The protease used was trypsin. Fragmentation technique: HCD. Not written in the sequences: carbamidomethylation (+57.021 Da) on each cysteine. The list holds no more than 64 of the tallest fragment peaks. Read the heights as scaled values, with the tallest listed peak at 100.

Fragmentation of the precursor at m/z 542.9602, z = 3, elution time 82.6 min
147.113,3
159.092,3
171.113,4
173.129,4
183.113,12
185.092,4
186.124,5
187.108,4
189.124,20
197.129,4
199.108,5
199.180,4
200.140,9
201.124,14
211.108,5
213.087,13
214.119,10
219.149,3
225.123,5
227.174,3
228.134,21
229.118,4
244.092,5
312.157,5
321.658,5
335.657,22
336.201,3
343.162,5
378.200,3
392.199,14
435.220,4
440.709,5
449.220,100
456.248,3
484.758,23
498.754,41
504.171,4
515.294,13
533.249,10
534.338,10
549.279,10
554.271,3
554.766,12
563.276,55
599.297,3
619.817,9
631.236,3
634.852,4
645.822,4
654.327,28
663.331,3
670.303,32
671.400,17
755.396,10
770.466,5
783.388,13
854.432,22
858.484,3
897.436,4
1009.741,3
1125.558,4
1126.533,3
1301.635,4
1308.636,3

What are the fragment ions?
ion	m/z
y2+ +LG	189.12
b4+	533.25
b5+ +H	670.30
b5++	335.66
b6+ +I	783.39
b6++	392.20
b7+ +N	897.44
b7++	449.22
b8++ +V	498.75
b9++ +E	563.28
b10++ +L	619.82
b11++ +S	663.33
y2-H2O+	171.11
b7-NH3++	440.71
b9-H2O++	554.27
b9-NH3++	554.77
b11-NH3+	1308.64
b11-H2O++	654.33
a6+	755.40
int. LS-CO	173.13
int. LS-H2O	183.11
int. NV-CO	186.12
int. LL-CO	199.18
int. IN-CO	200.14
int. LS	201.12
int. VE-H2O	211.11
int. NV	214.12
int. LL	227.17
int. IN	228.13
int. VE	229.12
int. NVE	343.16
int. INVE	456.25

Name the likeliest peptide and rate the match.
RDFNHINVELSLLG, probability 99%

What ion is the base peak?
That's b7++ at m/z 449.220, in other words the first 7 residues (RDFNHIN), charge 2+.

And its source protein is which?
Large ribosomal subunit protein uL6 (RPL9, A0A9L0RMS9), residues 124 to 137.